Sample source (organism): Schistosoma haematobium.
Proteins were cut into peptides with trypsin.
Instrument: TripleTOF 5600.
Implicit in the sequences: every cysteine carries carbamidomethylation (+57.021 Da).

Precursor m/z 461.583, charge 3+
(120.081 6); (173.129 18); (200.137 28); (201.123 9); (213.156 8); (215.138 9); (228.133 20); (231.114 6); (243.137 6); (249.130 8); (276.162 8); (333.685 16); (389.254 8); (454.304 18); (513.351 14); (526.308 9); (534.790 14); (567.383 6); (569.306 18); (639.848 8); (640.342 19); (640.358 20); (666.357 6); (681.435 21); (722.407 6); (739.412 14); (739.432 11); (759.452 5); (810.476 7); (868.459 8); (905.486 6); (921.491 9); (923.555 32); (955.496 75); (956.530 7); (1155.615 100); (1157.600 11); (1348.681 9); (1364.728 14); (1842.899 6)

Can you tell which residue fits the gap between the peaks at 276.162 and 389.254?
With a residue mass of 113.084, leucine or isoleucine (L/I) matches the gap of 113.092.

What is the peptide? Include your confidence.
NLSISEVNHLTR (near certain, 99%)

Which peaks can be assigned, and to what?
internal LS-CO = 173.129; a2 = 200.137; internal LS = 201.123; internal LT = 215.138; b2 = 228.133; y2 = 276.162; y3 = 389.254; y4 = 526.308; y9^2 = 534.790; y10-H2O^2 = 569.306; y5 = 640.358; y6-NH3 = 722.407; y6 = 739.412; y7 = 868.459; y8 = 955.496; y10 = 1155.615

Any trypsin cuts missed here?
No missed sites.

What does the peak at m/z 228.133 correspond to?
At m/z 228.133 the ion is b2, which denotes the first 2 residues (NL), charge 1+.

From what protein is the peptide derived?
Tryptophan--tRNA ligase, cytoplasmic (WARS1_1, A0A922LI32), residues 142 to 153 (other genes whose proteins hold it: 1).

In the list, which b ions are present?
b2.